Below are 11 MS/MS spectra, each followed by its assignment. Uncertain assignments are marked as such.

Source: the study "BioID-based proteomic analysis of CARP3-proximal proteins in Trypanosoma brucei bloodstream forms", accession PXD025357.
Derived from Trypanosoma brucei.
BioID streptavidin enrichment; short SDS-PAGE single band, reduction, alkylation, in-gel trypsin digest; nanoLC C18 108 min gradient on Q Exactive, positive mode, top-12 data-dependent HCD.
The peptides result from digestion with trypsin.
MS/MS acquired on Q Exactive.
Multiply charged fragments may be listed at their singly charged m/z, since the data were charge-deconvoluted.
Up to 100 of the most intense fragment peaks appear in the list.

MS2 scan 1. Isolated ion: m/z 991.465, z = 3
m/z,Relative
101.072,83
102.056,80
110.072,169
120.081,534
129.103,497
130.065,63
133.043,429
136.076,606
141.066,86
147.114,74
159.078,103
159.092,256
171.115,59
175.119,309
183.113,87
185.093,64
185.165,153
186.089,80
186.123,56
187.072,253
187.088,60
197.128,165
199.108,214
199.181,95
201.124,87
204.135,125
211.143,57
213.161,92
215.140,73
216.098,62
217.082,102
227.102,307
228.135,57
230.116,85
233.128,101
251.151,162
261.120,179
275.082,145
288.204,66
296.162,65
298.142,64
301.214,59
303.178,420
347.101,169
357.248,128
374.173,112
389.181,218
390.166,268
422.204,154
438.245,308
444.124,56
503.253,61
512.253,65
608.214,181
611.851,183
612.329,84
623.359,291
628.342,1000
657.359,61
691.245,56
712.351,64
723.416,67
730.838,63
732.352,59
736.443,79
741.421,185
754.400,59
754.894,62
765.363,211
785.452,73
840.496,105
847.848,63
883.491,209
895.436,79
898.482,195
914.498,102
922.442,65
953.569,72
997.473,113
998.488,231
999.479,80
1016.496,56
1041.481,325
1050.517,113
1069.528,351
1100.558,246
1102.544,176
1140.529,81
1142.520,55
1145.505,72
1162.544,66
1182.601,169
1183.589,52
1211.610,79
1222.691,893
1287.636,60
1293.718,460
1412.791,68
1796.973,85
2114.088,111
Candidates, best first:
  DAC[Carbamidomethyl]NFTFC[Carbamidomethyl]GTPEYIAPEFLLGKPHGK picked at isotope +3 - 0.85
  DAC[Carbamidomethyl]N[Deamidated]FTFC[Carbamidomethyl]GTPEYIAPEFLLGKPHGK picked at isotope +2 - 0.05
A deamidated peptide is hard to tell from a heavier isotope of the unmodified one.
Annotation (best match): 102.056 (immonium E); 110.072 (immonium H); 120.081 (immonium F); 129.103 (y1-H2O); 133.043 (immonium C(cam)); 136.076 (immonium Y); 147.114 (y1); 159.078 (a2); 186.123 (y2-H2O); 187.072 (b2); 204.135 (y2); 298.142 (internal-APE); 347.101 (b3); 374.173 (internal-PEF); 390.166 (internal-PEY); 438.245 (y4); 444.124 (b4-NH3); 503.253 (internal-PEYI); 608.214 (b5); 611.851 (y11++); 623.359 (y6); 657.359 (internal-PEFLLG); 691.245 (b6-H2O); 736.443 (y7); 785.452 (y14++); 898.482 (y16++); 1222.691 (y11); 1293.718 (y12); 2114.088 (y19)

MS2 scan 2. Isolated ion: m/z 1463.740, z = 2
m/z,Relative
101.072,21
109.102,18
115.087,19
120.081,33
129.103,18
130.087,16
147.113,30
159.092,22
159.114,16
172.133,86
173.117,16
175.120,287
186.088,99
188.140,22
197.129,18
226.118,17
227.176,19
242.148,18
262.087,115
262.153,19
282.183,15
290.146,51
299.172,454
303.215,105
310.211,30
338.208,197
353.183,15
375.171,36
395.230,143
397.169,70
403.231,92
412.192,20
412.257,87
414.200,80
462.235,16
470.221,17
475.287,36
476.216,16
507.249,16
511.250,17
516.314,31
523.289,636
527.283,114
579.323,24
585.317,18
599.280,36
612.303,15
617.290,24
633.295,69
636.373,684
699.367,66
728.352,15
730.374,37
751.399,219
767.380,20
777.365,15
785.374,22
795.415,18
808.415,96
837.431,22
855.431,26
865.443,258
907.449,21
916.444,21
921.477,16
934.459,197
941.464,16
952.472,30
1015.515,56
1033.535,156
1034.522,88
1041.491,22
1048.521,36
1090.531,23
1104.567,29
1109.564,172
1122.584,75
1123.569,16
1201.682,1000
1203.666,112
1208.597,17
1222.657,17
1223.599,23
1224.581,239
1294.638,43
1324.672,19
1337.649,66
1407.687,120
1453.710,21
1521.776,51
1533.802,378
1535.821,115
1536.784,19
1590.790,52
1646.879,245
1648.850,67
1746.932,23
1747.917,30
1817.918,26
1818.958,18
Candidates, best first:
  NM[Oxidation]ITGTSQADAAILIIASAQGEFEAGISK picked at isotope +3 - 0.35
  NM[Oxidation]ITGTSQADAAILIIASAQ[Deamidated]GEFEAGISK picked at isotope +2 - 0.20
A deamidated peptide is hard to tell from a heavier isotope of the unmodified one.
Annotation (best match): 101.072 (immonium Q); 120.081 (immonium F); 129.103 (y1-H2O); 130.087 (y1-NH3); 147.113 (y1); 262.087 (b2); 375.171 (b3); 475.287 (y5); 476.216 (b4); 751.399 (y7); 1223.599 (y12); 1294.638 (y13); 1407.687 (y14); 1453.710 (precursor-NH3++); 1746.932 (y17)

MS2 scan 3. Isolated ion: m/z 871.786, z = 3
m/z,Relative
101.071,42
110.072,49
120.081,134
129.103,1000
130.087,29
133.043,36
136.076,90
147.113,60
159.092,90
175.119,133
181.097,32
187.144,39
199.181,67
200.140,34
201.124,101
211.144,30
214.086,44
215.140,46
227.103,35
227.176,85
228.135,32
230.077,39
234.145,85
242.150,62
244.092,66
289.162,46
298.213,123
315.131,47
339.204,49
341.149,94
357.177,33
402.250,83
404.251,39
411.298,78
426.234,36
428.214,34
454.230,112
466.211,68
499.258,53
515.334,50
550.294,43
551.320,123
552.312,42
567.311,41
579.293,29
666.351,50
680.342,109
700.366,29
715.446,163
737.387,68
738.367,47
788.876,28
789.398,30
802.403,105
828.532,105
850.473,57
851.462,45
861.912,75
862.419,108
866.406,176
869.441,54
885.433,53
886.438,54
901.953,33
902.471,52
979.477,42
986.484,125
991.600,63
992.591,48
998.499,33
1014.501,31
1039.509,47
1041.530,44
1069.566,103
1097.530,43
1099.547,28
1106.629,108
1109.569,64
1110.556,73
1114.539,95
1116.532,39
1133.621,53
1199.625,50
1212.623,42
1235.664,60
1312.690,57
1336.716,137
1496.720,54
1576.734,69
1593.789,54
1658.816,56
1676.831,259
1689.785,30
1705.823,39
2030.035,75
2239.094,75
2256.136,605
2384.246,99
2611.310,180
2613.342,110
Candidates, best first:
  DLKPENILLTGDGHC[Carbamidomethyl]VLADFGLSK picked at isotope +1 - 0.99
Annotation: 110.072 (immonium H); 120.081 (immonium F); 129.103 (y1-H2O); 130.087 (y1-NH3); 133.043 (immonium C(cam)); 147.113 (y1); 201.124 (a2); 230.077 (internal-GDG); 234.145 (y2); 339.204 (b3-H2O); 341.149 (internal-PEN); 357.177 (internal-ENI); 404.251 (y4); 454.230 (internal-PENI); 551.320 (y5); 567.311 (internal-PENIL); 666.351 (y6); 737.387 (y7); 788.876 (y15++); 850.473 (y8); 901.953 (y17++); 1109.569 (y10); 1576.734 (y15); 2030.035 (y19); 2239.094 (y21-NH3); 2256.136 (y21); 2384.246 (y22)

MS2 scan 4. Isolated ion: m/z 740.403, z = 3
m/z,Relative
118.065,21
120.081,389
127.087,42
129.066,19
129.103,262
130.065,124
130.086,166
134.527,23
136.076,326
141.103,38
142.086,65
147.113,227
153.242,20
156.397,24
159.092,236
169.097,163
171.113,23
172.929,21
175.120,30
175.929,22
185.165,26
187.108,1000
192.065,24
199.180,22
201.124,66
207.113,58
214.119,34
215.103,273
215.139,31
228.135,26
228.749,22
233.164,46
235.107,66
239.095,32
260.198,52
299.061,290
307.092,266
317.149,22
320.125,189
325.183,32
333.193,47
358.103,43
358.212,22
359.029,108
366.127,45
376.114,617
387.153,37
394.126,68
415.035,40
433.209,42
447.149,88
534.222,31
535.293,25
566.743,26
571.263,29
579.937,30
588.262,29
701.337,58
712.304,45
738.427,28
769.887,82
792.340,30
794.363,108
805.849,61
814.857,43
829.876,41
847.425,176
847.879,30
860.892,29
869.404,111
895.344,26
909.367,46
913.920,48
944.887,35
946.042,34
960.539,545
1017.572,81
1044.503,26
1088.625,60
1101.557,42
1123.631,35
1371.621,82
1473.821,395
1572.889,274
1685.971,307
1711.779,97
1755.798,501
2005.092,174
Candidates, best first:
  DVN[Deamidated]GFLVGGASLKPEFVDIIK - 0.85
Annotation: 120.081 (immonium F); 129.066 (internal-GA); 129.103 (y1-H2O); 130.086 (y1-NH3); 147.113 (y1); 187.108 (a2); 201.124 (internal-SL); 214.119 (internal-VGG); 215.103 (b2); 260.198 (y2); 320.125 (internal-N[Deamidated]GF); 387.153 (b4); 433.209 (internal-N[Deamidated]GFL); 534.222 (b5); 588.262 (internal-PEFVD); 960.539 (y8); 1088.625 (y9); 1473.821 (y14); 1572.889 (y15); 1685.971 (y16); 2005.092 (y19)

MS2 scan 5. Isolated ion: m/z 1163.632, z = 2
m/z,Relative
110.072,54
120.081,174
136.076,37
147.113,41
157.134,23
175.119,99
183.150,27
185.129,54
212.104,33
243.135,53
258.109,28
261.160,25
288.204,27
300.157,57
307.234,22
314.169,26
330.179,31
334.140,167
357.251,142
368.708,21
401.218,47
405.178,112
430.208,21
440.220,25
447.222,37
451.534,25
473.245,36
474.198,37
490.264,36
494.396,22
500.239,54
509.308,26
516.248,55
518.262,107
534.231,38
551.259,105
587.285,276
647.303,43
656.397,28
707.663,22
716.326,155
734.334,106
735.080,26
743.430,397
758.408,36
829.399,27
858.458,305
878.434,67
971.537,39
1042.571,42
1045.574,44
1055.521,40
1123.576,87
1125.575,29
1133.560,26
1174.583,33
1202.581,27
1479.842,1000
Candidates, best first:
  FADALESIPINLALN[Deamidated]SGLEPIK - 0.99
Annotation: 120.081 (immonium F); 147.113 (y1); 157.134 (internal-AL-CO); 185.129 (internal-AL); 243.135 (internal-LE); 258.109 (internal-ADA); 300.157 (internal-DAL); 314.169 (internal-ALE); 334.140 (b3); 357.251 (y3); 405.178 (b4); 490.264 (a5); 509.308 (internal-PINLA); 518.262 (b5); 647.303 (b6); 656.397 (y6); 716.326 (b7-H2O); 734.334 (b7); 743.430 (y7); 829.399 (b8-H2O); 858.458 (y8); 971.537 (y9); 1042.571 (y10); 1045.574 (y20-H2O++); 1479.842 (y14)

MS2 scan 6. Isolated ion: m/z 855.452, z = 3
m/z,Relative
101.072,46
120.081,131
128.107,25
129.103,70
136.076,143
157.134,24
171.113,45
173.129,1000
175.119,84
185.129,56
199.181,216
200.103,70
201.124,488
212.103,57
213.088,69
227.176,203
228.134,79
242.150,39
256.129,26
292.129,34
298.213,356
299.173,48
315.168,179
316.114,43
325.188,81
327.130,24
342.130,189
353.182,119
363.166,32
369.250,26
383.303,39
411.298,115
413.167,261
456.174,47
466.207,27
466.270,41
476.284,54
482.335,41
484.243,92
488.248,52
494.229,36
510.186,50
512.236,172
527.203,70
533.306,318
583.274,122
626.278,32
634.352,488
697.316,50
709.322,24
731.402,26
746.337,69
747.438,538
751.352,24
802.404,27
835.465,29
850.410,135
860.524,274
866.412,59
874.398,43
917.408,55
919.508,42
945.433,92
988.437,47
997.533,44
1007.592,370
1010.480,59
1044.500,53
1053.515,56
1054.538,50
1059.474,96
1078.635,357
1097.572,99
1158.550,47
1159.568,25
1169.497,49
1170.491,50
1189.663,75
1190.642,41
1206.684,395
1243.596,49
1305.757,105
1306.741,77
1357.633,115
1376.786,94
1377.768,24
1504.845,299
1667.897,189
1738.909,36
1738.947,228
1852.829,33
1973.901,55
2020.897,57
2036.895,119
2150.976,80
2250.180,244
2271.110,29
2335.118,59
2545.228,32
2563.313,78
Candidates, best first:
  SINPDEAVAYGAAVQAFILTGGK[Carbamidomethyl]SK - 0.70
Annotation: 101.072 (immonium Q); 120.081 (immonium F); 129.103 (y1-H2O); 136.076 (immonium Y); 171.113 (internal-AV); 173.129 (a2); 199.181 (internal-IL-CO); 200.103 (internal-QA); 201.124 (b2); 212.103 (internal-NP); 213.088 (internal-PD); 227.176 (internal-IL); 228.134 (internal-IN); 242.150 (internal-AVA); 292.129 (internal-AYG); 299.173 (internal-AVQ); 315.168 (b3); 316.114 (internal-DEA); 325.188 (internal-INP); 327.130 (internal-NPD); 342.130 (internal-PDE); 363.166 (internal-AYGA); 413.167 (internal-PDEA); 456.174 (internal-NPDE); 476.284 (y4); 512.236 (internal-PDEAV); 533.306 (y5); 583.274 (internal-PDEAVA); 634.352 (y6); 709.322 (b7-H2O); 747.438 (y7); 860.524 (y8); 919.508 (y18++); 1007.592 (y9); 1078.635 (y10); 1189.663 (y11-NH3); 1206.684 (y11); 1305.757 (y12); 1376.786 (y13); 1504.845 (y15); 1667.897 (y16); 1738.947 (y17); 2250.180 (y22)

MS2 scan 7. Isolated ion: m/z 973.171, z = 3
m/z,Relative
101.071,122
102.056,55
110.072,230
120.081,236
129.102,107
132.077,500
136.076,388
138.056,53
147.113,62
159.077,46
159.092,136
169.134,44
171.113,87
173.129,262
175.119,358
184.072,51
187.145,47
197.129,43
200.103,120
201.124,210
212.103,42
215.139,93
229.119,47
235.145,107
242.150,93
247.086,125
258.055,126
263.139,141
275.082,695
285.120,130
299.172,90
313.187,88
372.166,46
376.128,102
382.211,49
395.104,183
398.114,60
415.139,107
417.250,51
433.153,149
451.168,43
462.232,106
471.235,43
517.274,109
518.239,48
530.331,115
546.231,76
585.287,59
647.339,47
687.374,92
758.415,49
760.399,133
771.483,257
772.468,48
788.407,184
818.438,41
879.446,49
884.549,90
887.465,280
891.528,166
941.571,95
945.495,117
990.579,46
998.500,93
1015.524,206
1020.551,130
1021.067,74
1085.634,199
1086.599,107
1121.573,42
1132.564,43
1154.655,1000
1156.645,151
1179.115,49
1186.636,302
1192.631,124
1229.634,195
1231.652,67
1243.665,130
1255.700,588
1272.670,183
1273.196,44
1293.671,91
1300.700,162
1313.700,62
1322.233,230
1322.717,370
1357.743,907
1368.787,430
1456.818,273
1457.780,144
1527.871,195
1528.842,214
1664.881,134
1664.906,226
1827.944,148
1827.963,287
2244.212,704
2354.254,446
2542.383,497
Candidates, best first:
  NC[Carbamidomethyl]TGLQGFLVYHAVGGGTGSGLGALLLER - 0.99
Annotation: 101.071 (immonium Q); 102.056 (immonium E); 110.072 (immonium H); 120.081 (immonium F); 136.076 (immonium Y); 159.077 (internal-TG); 171.113 (internal-GL); 175.119 (y1); 235.145 (internal-VY-CO); 242.150 (internal-LQ); 247.086 (a2); 258.055 (b2-NH3); 263.139 (internal-VY); 275.082 (b2); 299.172 (internal-GLQ); 372.166 (internal-YHA); 376.128 (b3); 415.139 (b4-H2O); 417.250 (y3); 433.153 (b4); 471.235 (internal-VYHA); 518.239 (a5); 530.331 (y4); 546.231 (b5); 771.483 (y7); 884.549 (y8); 941.571 (y9); 1020.551 (y21++); 1085.634 (y11); 1186.636 (y24++); 1300.700 (y14); 1313.700 (y27-NH3++); 1322.233 (y27++); 1357.743 (y15); 1456.818 (y16); 1527.871 (y17); 1664.906 (y18); 1827.963 (y19); 2244.212 (y23); 2354.254 (y24-H2O); 2542.383 (y26)

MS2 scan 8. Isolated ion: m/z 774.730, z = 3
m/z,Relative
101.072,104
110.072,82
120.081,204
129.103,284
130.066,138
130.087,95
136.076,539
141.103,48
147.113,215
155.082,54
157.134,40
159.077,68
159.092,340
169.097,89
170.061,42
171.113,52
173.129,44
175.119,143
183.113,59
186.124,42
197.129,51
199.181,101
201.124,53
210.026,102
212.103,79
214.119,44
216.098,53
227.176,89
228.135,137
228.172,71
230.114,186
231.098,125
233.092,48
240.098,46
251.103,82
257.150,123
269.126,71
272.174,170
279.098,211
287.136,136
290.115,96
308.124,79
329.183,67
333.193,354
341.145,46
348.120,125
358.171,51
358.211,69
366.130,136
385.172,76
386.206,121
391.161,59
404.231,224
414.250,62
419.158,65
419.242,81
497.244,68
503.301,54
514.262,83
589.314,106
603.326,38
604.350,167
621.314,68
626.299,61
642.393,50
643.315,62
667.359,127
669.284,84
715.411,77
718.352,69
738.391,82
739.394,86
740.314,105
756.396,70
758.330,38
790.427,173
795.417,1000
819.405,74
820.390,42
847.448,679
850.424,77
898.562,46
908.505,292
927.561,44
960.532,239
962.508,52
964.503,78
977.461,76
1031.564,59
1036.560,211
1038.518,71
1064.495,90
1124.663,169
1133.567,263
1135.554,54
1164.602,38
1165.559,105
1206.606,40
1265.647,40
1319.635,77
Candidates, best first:
  ATNVQGGEAGGITQQIGATFFPR picked at isotope +2 - 0.99
Annotation: 101.072 (immonium Q); 120.081 (immonium F); 155.082 (b2-H2O); 175.119 (y1); 212.103 (internal-GAT-H2O); 228.135 (internal-GGI); 230.114 (internal-GAT); 269.126 (b3-H2O); 272.174 (y2); 287.136 (b3); 329.183 (internal-GGIT); 358.171 (internal-TQQ); 358.211 (a4); 386.206 (b4); 419.242 (y3); 497.244 (b5-NH3); 514.262 (b5); 667.359 (y5); 738.391 (y6); 739.394 (y6 13C); 740.314 (b8-NH3); 795.417 (y7); 908.505 (y8); 1036.560 (y9); 1164.602 (y10); 1265.647 (y11)

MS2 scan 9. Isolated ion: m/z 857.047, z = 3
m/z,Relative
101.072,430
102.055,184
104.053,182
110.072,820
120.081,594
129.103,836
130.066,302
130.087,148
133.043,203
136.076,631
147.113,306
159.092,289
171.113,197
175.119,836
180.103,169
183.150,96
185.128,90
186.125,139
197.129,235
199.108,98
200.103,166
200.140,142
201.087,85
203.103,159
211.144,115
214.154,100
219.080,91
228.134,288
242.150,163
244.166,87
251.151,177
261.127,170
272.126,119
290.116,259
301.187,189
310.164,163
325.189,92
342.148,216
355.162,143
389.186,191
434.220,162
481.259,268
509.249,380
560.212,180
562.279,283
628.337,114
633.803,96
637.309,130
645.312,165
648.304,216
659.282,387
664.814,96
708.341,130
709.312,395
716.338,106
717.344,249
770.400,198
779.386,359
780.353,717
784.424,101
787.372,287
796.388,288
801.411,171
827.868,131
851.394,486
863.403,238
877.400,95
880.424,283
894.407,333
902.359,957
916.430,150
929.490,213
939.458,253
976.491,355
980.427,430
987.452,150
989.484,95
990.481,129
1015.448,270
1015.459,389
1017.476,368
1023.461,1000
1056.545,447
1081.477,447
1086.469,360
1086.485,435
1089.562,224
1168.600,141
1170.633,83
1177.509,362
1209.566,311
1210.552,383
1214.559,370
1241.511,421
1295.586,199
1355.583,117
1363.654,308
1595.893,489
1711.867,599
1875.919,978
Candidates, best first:
  DSHGYVGADLAQLC[Carbamidomethyl]TEAAM[Oxidation]QC[Carbamidomethyl]VR picked at isotope +1 - 0.98
Annotation: 101.072 (immonium Q); 102.055 (immonium E); 104.053 (immonium M); 110.072 (immonium H); 133.043 (immonium C(cam)); 136.076 (immonium Y); 175.119 (y1); 228.134 (internal-VGA); 272.126 (internal-EAA); 290.116 (internal-AAM[Oxidation]); 355.162 (y5++); 434.220 (y3); 560.212 (b5); 562.279 (y4); 645.312 (y5-CH4SO); 659.282 (b6); 709.312 (y5); 780.353 (y6); 851.394 (y7); 902.359 (b9); 916.430 (y8-CH4SO); 980.427 (y8); 987.452 (a10); 1015.448 (b10); 1017.476 (y9-CH4SO); 1081.477 (y9); 1086.485 (b11); 1177.509 (y10-CH4SO); 1214.559 (b12); 1241.511 (y10)

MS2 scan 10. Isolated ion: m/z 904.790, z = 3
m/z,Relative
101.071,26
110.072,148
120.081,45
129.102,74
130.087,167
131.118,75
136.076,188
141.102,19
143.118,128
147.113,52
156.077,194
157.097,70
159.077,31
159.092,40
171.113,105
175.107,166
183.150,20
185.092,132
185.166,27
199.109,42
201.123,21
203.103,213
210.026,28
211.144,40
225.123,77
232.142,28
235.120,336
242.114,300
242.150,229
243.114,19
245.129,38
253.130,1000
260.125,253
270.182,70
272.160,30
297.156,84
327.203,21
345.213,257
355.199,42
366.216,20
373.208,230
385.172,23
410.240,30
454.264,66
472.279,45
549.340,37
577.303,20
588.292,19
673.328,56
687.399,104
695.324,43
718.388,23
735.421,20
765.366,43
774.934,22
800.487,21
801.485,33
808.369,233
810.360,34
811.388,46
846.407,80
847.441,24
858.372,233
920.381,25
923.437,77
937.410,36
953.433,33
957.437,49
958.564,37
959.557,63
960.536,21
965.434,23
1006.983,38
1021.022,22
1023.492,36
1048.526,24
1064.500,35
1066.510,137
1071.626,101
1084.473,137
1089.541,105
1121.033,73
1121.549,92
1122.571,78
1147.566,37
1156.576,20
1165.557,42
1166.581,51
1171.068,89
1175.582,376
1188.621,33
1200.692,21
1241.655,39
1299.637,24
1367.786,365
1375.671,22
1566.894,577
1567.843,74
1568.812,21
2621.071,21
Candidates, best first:
  TTGIVLDAGDGVTHTVPIYEGYSLPH - 0.99
Annotation: 110.072 (immonium H); 136.076 (immonium Y); 156.077 (y1); 175.107 (a2); 185.092 (b2-H2O); 203.103 (b2); 235.120 (y2-H2O); 242.114 (b3-H2O); 253.130 (y2); 260.125 (b3); 270.182 (internal-GIV); 272.160 (internal-TGI); 345.213 (a4); 355.199 (b4-H2O); 366.216 (y3); 373.208 (b4); 454.264 (b5-H2O); 472.279 (b5); 588.292 (y10++); 673.328 (y6); 965.434 (y8); 1006.983 (y19++); 1064.500 (y20++); 1121.033 (y21++); 1121.549 (b22-H2O++); 1175.582 (y10); 1375.671 (y12)

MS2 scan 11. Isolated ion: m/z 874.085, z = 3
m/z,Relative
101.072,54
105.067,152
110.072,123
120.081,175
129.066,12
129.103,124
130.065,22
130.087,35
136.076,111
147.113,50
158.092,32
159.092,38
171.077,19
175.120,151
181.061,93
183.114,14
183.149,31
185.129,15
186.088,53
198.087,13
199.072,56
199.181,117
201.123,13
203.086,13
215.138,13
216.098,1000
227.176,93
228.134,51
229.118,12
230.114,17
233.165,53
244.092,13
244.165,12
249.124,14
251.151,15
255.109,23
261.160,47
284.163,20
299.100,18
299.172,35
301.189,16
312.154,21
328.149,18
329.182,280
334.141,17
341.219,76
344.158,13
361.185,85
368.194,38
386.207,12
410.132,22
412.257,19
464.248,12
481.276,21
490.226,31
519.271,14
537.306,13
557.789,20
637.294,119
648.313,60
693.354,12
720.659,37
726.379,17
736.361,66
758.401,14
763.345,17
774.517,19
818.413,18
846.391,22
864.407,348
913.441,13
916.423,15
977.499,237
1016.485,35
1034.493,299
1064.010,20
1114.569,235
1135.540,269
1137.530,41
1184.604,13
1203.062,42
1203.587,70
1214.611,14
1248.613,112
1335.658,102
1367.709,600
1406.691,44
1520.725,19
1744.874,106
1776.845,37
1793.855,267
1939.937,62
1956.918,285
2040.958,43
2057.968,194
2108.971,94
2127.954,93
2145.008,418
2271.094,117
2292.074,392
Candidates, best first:
  SQIFSTYSD[Dehydrated]NQPGVHIQVFEGER - 0.70
  SQIFSTYS[Dehydrated]DNQPGVHIQVFEGER - 0.20
Positional isomers that this scan does not fully resolve.
Annotation (best match): 101.072 (immonium Q); 110.072 (immonium H); 120.081 (immonium F); 136.076 (immonium Y); 158.092 (y1-NH3); 175.120 (y1); 198.087 (b2-H2O); 199.072 (b2-NH3); 216.098 (b2); 228.134 (internal-QV); 233.165 (internal-IF-CO); 251.151 (internal-HI); 261.160 (internal-IF); 299.100 (internal-SD[Dehydrated]N); 301.189 (a3); 312.154 (b3-NH3); 329.182 (b3); 334.141 (internal-FEG); 341.219 (internal-IQV); 344.158 (y3-NH3); 361.185 (y3); 490.226 (y4); 557.789 (y9++); 637.294 (y5); 736.361 (y6); 977.499 (y8); 1064.010 (y19-H2O++); 1114.569 (y9); 1137.530 (y20-H2O++); 1367.709 (y12); 1776.845 (y16-NH3); 1793.855 (y16); 1956.918 (y17); 2040.958 (y18-NH3); 2057.968 (y18); 2127.954 (y19-NH3); 2145.008 (y19); 2292.074 (y20)